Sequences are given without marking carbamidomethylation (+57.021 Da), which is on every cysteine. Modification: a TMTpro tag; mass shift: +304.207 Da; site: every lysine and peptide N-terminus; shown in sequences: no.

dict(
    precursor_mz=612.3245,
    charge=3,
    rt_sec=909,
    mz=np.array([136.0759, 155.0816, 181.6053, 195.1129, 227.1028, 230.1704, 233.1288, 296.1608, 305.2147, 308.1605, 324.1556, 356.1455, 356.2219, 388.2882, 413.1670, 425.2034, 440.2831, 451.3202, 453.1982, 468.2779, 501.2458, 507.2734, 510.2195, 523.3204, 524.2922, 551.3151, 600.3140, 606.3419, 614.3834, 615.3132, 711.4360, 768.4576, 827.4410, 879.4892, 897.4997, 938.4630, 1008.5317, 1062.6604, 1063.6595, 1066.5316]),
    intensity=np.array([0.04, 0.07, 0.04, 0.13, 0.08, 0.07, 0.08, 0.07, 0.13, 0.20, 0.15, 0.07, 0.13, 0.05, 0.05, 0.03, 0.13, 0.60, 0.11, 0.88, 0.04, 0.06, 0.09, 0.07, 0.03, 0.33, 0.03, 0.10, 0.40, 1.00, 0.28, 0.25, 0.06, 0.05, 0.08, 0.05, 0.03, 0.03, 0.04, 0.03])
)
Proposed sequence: YM(ox)PPEEGPYK
Confidence in the match: confident, 99%
Precursor mass error: +2.6 ppm
Bonds covered: 7 of 9
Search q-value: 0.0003
Source protein: Filamin-C (Flnc, Q8VHX6)
Organism: Mus musculus
Annotation: y1 = 451.32, y2 = 614.38, y3 = 711.44, y3++ = 356.22, y4 = 768.46, y5 = 897.50, b1 = 468.28, b2 = 615.31, b5 = 938.46, y5-H2O = 879.49, y6-H2O = 1008.53, b2-CH4SO = 551.32, a1 = 440.28, int. GP = 155.08, int. PP = 195.11, int. PE = 227.10, int. PPE = 324.16, int. PEE = 356.15, int. PEEG = 413.17, int. PPEE = 453.20, int. PPEEG = 510.22, Y immonium = 136.08, intact tag = 305.21

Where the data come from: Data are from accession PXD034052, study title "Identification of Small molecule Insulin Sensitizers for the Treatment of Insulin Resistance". The material is from Mus musculus. Experimental condition: multiplex: pooled TMTpro-16plex channels of mixed experimental conditions. The digestion used trypsin. How were the spectra acquired? On Orbitrap Eclipse, using HCD.